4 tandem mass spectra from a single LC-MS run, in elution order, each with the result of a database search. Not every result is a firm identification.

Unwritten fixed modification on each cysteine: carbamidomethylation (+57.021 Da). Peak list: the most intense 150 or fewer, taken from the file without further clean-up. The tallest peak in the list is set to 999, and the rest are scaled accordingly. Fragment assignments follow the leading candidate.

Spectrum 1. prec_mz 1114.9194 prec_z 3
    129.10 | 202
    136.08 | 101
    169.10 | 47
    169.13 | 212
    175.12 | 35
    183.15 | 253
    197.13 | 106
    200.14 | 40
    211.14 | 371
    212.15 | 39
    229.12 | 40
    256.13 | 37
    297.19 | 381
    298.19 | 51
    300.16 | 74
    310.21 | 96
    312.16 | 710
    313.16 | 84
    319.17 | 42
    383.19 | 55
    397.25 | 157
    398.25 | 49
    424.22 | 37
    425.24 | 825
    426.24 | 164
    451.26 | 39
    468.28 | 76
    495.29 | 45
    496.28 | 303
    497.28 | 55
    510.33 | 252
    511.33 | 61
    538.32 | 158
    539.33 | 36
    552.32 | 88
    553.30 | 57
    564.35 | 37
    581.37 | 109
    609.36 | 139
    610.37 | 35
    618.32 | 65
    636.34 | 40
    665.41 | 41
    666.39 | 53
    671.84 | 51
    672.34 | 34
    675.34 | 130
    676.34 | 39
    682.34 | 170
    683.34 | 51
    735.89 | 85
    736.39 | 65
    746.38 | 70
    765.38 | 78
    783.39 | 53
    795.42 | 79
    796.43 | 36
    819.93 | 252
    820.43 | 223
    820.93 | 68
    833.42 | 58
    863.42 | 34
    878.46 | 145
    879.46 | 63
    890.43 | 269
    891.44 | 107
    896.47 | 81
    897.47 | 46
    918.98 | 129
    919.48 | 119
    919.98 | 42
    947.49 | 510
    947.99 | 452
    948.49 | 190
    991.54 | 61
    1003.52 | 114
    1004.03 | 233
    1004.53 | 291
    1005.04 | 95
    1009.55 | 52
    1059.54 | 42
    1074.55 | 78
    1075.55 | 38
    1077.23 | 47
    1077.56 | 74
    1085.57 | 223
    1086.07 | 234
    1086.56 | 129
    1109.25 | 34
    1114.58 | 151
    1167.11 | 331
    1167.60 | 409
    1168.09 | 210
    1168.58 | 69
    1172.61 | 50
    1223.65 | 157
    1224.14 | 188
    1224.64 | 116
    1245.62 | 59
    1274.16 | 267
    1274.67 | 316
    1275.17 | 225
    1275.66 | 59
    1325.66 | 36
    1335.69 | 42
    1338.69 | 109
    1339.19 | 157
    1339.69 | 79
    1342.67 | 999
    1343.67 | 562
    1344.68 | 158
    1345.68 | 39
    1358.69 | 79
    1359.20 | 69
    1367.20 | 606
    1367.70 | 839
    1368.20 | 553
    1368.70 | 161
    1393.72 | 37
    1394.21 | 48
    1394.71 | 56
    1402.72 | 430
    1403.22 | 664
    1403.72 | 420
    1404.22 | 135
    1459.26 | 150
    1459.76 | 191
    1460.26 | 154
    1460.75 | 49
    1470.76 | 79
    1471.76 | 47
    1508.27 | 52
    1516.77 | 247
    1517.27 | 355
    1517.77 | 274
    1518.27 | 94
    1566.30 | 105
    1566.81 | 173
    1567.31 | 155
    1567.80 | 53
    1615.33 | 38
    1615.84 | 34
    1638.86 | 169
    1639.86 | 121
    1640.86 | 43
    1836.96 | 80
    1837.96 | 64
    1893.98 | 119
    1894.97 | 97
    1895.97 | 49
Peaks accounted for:
m/z 175.12: y(1)
m/z 319.17: y(3)
m/z 618.32: y(6)
m/z 675.34: y(7)
m/z 746.38: y(8)
m/z 833.42: y(9)
m/z 890.43: y(10)
m/z 1003.52: y(11)
m/z 1074.55: y(12)
m/z 1245.62: y(14)
m/z 1342.67: y(15)
m/z 671.84: y(15)²⁺
m/z 1470.76: y(16)
m/z 735.89: y(16)²⁺
m/z 1638.86: y(18)
m/z 819.93: y(18)²⁺
m/z 1836.96: y(20)
m/z 918.98: y(20)²⁺
m/z 1893.98: y(21)
m/z 947.49: y(21)²⁺
m/z 1004.03: y(22)²⁺
m/z 1085.57: y(23)²⁺
m/z 1167.11: y(24)²⁺
m/z 1223.65: y(25)²⁺
m/z 1274.16: y(26)²⁺
m/z 1338.69: y(27)²⁺
m/z 1367.20: y(28)²⁺
m/z 1402.72: y(29)²⁺
m/z 1459.26: y(30)²⁺
m/z 1516.77: y(31)²⁺
m/z 1566.30: y(32)²⁺
m/z 211.14: b(2)
m/z 310.21: b(3)
m/z 425.24: b(4)
m/z 538.32: b(5)
m/z 609.36: b(6)
m/z 666.39: b(7)
m/z 795.42: b(8)
m/z 896.47: b(9)
m/z 1009.55: b(10)
m/z 1172.61: b(11)
m/z 1335.69: b(12)
m/z 1358.69: y(28)-NH3²⁺
m/z 1393.72: y(29)-H2O²⁺
m/z 878.46: b(9)-H2O
m/z 991.54: b(10)-H2O
m/z 183.15: a(2)
m/z 397.25: a(4)
m/z 510.33: a(5)
m/z 581.37: a(6)
m/z 1114.58: prec³⁺
m/z 169.10: internal PA
m/z 169.13: internal PV-CO
m/z 197.13: internal PV
m/z 200.14: internal AK
m/z 229.12: internal DL
m/z 256.13: internal GPT
m/z 297.19: internal PAK
m/z 300.16: internal DLA
m/z 312.16: internal PVD
m/z 495.29: internal PTPAK
m/z 496.28: internal PVDLA
m/z 553.30: internal IYYL
m/z 136.08: imm Y
m/z 212.15: b(2) 13C
m/z 298.19: internal PAK 13C
m/z 313.16: internal PVD 13C
m/z 426.24: b(4) 13C
m/z 497.28: internal PVDLA 13C
m/z 511.33: a(5) 13C
m/z 539.33: b(5) 13C
m/z 610.37: b(6) 13C
m/z 672.34: y(15)²⁺ 13C
m/z 676.34: y(7) 13C
m/z 736.39: y(16)²⁺ 13C
m/z 796.43: b(8) 13C
m/z 820.43: y(18)²⁺ 13C
m/z 820.93: y(18)²⁺ 13C2
m/z 879.46: b(9)-H2O 13C
m/z 891.44: y(10) 13C
m/z 897.47: b(9) 13C
m/z 919.48: y(20)²⁺ 13C
m/z 919.98: y(20)²⁺ 13C2
m/z 947.99: y(21)²⁺ 13C
m/z 948.49: y(21)²⁺ 13C2
m/z 1004.53: y(22)²⁺ 13C
m/z 1005.04: y(22)²⁺ 13C2
m/z 1075.55: y(12) 13C
m/z 1086.07: y(23)²⁺ 13C
m/z 1086.56: y(23)²⁺ 13C2
m/z 1224.14: y(25)²⁺ 13C
m/z 1224.64: y(25)²⁺ 13C2
m/z 1274.67: y(26)²⁺ 13C
m/z 1275.17: y(26)²⁺ 13C2
m/z 1339.19: y(27)²⁺ 13C
m/z 1339.69: y(27)²⁺ 13C2
m/z 1343.67: y(15) 13C
m/z 1344.68: y(15) 13C2
m/z 1345.68: y(15) 13C3
m/z 1359.20: y(28)-NH3²⁺ 13C
m/z 1367.70: y(28)²⁺ 13C
m/z 1368.20: y(28)²⁺ 13C2
m/z 1368.70: y(28)²⁺ 13C3
m/z 1403.22: y(29)²⁺ 13C
m/z 1403.72: y(29)²⁺ 13C2
m/z 1404.22: y(29)²⁺ 13C3
m/z 1459.76: y(30)²⁺ 13C
m/z 1460.26: y(30)²⁺ 13C2
m/z 1460.75: y(30)²⁺ 13C3
m/z 1471.76: y(16) 13C
m/z 1517.27: y(31)²⁺ 13C
m/z 1517.77: y(31)²⁺ 13C2
m/z 1518.27: y(31)²⁺ 13C3
m/z 1566.81: y(32)²⁺ 13C
m/z 1567.31: y(32)²⁺ 13C2
m/z 1567.80: y(32)²⁺ 13C3
m/z 1639.86: y(18) 13C
m/z 1640.86: y(18) 13C2
m/z 1837.96: y(20) 13C
Interpretation: LPVDLAGETIYYLGPTPAKPGNAIGSAGPTTSGR with an M+1 precursor - confident, 99%
Order not shown by the fragments: L1-P2, P15-T16, P17-A18, G21-N22, P29-T31, S32-G33

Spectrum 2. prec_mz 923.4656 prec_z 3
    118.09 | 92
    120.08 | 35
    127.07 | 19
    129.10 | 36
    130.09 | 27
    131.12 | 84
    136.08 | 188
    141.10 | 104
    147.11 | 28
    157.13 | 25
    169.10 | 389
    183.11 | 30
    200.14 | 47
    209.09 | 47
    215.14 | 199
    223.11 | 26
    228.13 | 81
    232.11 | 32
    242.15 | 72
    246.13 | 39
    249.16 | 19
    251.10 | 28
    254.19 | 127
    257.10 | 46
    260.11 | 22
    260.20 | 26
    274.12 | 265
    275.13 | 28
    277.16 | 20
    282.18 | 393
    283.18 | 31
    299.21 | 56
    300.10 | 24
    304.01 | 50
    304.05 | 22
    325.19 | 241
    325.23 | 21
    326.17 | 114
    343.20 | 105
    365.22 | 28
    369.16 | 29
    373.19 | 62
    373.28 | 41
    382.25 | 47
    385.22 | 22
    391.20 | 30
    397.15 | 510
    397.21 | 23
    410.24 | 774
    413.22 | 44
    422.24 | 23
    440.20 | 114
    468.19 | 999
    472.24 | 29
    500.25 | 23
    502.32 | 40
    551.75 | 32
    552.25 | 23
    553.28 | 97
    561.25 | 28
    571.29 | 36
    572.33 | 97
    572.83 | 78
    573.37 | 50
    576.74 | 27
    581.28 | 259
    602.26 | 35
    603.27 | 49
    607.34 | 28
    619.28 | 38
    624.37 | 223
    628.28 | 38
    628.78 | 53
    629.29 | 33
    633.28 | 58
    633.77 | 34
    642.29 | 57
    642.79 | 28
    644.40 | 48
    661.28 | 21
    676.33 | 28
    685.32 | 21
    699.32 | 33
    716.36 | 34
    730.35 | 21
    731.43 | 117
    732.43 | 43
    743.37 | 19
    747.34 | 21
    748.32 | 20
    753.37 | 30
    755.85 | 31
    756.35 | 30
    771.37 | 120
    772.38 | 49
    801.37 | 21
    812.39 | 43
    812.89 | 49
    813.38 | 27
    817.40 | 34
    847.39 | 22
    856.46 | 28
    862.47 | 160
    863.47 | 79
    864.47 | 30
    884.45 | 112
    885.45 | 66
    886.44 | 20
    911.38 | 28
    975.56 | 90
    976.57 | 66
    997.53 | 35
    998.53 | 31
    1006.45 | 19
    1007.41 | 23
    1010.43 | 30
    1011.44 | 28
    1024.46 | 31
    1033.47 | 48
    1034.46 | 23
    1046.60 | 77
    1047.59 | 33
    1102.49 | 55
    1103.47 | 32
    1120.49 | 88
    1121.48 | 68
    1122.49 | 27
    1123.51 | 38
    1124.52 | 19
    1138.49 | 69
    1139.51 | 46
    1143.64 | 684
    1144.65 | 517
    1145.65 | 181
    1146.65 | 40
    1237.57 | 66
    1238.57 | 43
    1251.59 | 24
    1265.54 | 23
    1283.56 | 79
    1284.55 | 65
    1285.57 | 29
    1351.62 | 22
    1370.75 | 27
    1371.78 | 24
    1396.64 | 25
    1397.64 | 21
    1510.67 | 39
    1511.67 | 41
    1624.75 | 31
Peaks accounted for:
m/z 147.11: y(1)
m/z 260.20: y(2)
m/z 373.28: y(3)
m/z 502.32: y(4)
m/z 573.37: y(5)
m/z 644.40: y(6)
m/z 731.43: y(7)
m/z 862.47: y(8)
m/z 975.56: y(9)
m/z 1046.60: y(10)
m/z 1143.64: y(11)
m/z 572.33: y(11)²⁺
m/z 1371.78: y(13)
m/z 274.12: b(2)
m/z 373.19: b(3)
m/z 602.26: b(6)
m/z 730.35: b(7)
m/z 817.40: b(8)
m/z 1033.47: b(10)
m/z 1120.49: b(11)
m/z 1283.56: b(12)
m/z 642.29: b(12)²⁺
m/z 1396.64: b(13)
m/z 1511.67: b(14)
m/z 1624.75: b(15)
m/z 812.89: b(15)²⁺
m/z 129.10: y(1)-H2O
m/z 130.09: y(1)-NH3
m/z 1102.49: b(11)-H2O
m/z 1103.47: b(11)-NH3
m/z 551.75: b(11)-H2O²⁺
m/z 1265.54: b(12)-H2O
m/z 633.28: b(12)-H2O²⁺
m/z 747.34: b(14)-H2O²⁺
m/z 246.13: a(2)
m/z 282.18: internal IPA
m/z 326.17: internal N[+0.9840]IP
m/z 413.22: internal PAIM
m/z 500.25: internal PAIMS
m/z 571.29: internal PAIMSA
m/z 136.08: imm Y
m/z 275.13: b(2) 13C
m/z 283.18: internal IPA 13C
m/z 552.25: b(11)-H2O²⁺ 13C
m/z 572.83: y(11)²⁺ 13C
m/z 633.77: b(12)-H2O²⁺ 13C
m/z 642.79: b(12)²⁺ 13C
m/z 732.43: y(7) 13C
m/z 863.47: y(8) 13C
m/z 864.47: y(8) 13C2
m/z 1144.65: y(11) 13C
m/z 1145.65: y(11) 13C2
m/z 1146.65: y(11) 13C3
m/z 1284.55: b(12) 13C
m/z 1397.64: b(13) 13C
Interpretation: ICVGGDKSSESYLN[+0.9840]IPAIMSAAELLK with an M+1 precursor - likely, 80% / ICVGGDKSSESYLNIPAIMSAAELLK with an M+2 precursor - unlikely, 10%
The 1 Da shift has two readings: isotope or deamidation.

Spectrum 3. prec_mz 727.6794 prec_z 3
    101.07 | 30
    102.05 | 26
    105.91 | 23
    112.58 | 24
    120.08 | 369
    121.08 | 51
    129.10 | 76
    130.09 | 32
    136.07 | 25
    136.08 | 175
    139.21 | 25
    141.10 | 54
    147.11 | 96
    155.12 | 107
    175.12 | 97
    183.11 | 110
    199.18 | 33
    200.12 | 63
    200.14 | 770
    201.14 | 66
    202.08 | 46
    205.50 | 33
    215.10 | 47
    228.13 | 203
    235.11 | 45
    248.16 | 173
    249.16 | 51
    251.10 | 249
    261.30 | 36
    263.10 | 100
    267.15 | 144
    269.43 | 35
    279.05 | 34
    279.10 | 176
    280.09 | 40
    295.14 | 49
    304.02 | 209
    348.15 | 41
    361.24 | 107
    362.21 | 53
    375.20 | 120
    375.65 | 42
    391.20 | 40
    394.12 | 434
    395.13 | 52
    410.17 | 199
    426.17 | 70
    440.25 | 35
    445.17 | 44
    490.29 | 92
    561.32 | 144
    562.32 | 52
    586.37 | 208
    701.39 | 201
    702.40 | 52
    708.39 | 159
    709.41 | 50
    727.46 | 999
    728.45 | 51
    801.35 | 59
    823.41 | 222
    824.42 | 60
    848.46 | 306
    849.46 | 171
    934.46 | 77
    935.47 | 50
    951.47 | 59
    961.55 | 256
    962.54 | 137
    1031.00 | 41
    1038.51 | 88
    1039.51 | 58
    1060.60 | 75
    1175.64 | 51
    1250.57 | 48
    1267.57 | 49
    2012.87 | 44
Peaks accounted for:
m/z 147.11: y(1)
m/z 248.16: y(2)
m/z 361.24: y(3)
m/z 490.29: y(4)
m/z 561.32: y(5)
m/z 708.39: y(6)
m/z 823.41: y(7)
m/z 951.47: y(8)
m/z 1038.51: y(9)
m/z 1267.57: y(11)
m/z 228.13: b(2)
m/z 375.20: b(3)
m/z 129.10: y(1)-H2O
m/z 130.09: y(1)-NH3
m/z 934.46: y(8)-NH3
m/z 1250.57: y(11)-NH3
m/z 200.14: a(2)
m/z 202.08: internal NS
m/z 235.11: internal FD-CO
m/z 251.10: internal DY-CO
m/z 263.10: internal FD
m/z 267.15: internal FF-CO
m/z 279.10: internal DY
m/z 295.14: internal FF
m/z 348.15: internal FAE
m/z 410.17: internal FFD
m/z 426.17: internal FDY
m/z 101.07: imm Q
m/z 102.05: imm E
m/z 120.08: imm F
m/z 136.08: imm Y
m/z 121.08: imm F 13C
m/z 201.14: a(2) 13C
m/z 249.16: y(2) 13C
m/z 562.32: y(5) 13C
m/z 824.42: y(7) 13C
m/z 935.47: y(8)-NH3 13C
m/z 1039.51: y(9) 13C
Interpretation: NIFFDYLDNSQDFAELTK with an M+1 precursor - confident, 99%
Order not shown by the fragments: N1-I2, F4-L7, D8-N9

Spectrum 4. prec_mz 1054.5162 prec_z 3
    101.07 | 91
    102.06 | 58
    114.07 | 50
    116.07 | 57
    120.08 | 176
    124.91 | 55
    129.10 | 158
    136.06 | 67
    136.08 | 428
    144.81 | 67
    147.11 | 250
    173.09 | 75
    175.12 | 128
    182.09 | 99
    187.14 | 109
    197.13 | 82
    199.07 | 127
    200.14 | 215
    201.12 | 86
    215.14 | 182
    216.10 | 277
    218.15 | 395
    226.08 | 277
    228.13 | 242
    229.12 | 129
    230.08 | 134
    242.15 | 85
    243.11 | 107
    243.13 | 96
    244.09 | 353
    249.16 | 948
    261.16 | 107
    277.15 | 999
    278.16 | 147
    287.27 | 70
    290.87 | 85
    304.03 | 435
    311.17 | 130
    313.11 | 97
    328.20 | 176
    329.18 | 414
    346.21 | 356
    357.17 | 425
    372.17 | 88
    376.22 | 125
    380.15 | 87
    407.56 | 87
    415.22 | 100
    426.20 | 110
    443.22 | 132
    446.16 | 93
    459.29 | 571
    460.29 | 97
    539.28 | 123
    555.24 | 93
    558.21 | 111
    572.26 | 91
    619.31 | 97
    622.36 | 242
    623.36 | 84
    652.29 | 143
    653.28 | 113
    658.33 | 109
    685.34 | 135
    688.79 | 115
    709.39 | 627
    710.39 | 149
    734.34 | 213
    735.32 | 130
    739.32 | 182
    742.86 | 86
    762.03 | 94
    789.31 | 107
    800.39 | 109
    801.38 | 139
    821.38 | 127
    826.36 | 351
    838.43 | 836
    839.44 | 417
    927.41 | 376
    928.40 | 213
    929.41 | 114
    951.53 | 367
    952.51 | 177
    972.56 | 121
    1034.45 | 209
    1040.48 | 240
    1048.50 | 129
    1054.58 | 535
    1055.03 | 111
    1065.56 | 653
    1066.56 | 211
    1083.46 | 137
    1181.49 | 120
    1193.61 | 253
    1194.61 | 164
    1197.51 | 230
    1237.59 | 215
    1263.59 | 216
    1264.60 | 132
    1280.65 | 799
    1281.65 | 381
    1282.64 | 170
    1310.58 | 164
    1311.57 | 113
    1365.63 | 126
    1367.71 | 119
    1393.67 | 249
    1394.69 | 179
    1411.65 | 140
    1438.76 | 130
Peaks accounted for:
m/z 147.11: y(1)
m/z 218.15: y(2)
m/z 346.21: y(3)
m/z 459.29: y(4)
m/z 622.36: y(5)
m/z 709.39: y(6)
m/z 838.43: y(7)
m/z 951.53: y(8)
m/z 1065.56: y(9)
m/z 1193.61: y(10)
m/z 1280.65: y(11)
m/z 277.15: b(2)
m/z 376.22: b(3)
m/z 619.31: b(5)
m/z 734.34: b(6)
m/z 1083.46: b(9)
m/z 1197.51: b(10)
m/z 1310.58: b(11)
m/z 1411.65: b(12)
m/z 129.10: y(1)-H2O
m/z 200.14: y(2)-H2O
m/z 201.12: y(2)-NH3
m/z 328.20: y(3)-H2O
m/z 329.18: y(3)-NH3
m/z 249.16: a(2)
m/z 1048.50: prec-NH3³⁺
m/z 187.14: internal LT-CO
m/z 197.13: internal LT-H2O
m/z 215.14: internal LT
m/z 216.10: internal SQ
m/z 226.08: internal EN-H2O
m/z 228.13: internal NL
m/z 229.12: internal VE
m/z 230.08: internal ND
m/z 242.15: internal LQ
m/z 243.11: internal QN
m/z 243.13: internal EL
m/z 244.09: internal EN
m/z 357.17: internal LNE
m/z 443.22: internal LSQN
m/z 101.07: imm Q
m/z 102.06: imm E
m/z 120.08: imm F
m/z 136.08: imm Y
m/z 278.16: b(2) 13C
m/z 623.36: y(5) 13C
m/z 710.39: y(6) 13C
m/z 839.44: y(7) 13C
m/z 1066.56: y(9) 13C
m/z 1194.61: y(10) 13C
m/z 1281.65: y(11) 13C
Interpretation: YLVENDSFDNLTLNELSQNIESYLQAK with an M+1 precursor - probable, 95%
Order not shown by the fragments: Y1-L2, E4-N5, S7-D9, L13-L16

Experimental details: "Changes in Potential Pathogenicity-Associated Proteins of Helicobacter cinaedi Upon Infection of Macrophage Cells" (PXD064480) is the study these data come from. The material is from Helicobacter cinaedi CCUG 18818 = ATCC BAA-847. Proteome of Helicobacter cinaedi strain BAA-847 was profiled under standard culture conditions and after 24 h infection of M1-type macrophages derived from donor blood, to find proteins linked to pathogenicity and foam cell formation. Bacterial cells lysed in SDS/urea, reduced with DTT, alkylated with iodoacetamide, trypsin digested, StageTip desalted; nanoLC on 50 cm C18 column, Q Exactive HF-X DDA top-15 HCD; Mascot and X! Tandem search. Recorded for this sample: strain: ATCC BAA-847. Protein digestion was performed with trypsin.